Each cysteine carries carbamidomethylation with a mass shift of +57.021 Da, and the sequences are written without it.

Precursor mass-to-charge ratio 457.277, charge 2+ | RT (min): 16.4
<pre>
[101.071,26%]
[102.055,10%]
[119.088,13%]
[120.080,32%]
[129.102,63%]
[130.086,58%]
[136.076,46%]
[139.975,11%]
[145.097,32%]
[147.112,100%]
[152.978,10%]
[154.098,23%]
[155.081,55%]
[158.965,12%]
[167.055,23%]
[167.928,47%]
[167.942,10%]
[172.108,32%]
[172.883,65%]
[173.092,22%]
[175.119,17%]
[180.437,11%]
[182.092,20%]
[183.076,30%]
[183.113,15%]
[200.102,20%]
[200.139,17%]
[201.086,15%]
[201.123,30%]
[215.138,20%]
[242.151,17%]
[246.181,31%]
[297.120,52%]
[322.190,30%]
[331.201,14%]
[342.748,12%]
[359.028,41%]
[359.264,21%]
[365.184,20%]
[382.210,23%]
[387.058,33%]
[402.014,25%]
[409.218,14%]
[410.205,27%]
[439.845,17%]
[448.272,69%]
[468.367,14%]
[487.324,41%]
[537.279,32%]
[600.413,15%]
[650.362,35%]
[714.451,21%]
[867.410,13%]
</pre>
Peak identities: 147.112: y1 +K, 246.181: y2 +V, 359.264: y3 +L, 487.324: y4 +Q, 600.413: y5 +I, 714.451: y6 +N, 200.102: b2 +QA, 129.102: y1-H2O, 130.086: y1-NH3, 182.092: b2-H2O, 183.076: b2-NH3, 297.120: b3-NH3, 409.218: b4-H2O, 410.205: b4-NH3, 537.279: b5-H2O, 650.362: b6-H2O, 101.071: a1, 172.108: a2, 448.272: precursor-H2O++, 242.151: internal IQ
Top hit: QANIQLVK 99%
PTMs: none; Elemental formula: C40H72N12O12; Bond coverage: 6 of 7; Measured neutral mass: 912.539 Da; Order not shown by the fragments: Q1-A2

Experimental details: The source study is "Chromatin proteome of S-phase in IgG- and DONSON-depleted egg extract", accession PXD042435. Source species: Xenopus laevis. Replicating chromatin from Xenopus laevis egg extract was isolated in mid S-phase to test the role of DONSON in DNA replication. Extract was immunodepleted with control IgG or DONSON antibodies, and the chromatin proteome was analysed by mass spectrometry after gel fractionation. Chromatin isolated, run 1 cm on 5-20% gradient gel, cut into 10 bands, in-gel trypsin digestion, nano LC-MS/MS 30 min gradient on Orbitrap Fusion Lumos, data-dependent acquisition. Recorded for this sample: material: egg extract replicating chromatin; fraction: band 02. Protein digestion was performed with trypsin. Mass spectrometer: Orbitrap Fusion Lumos.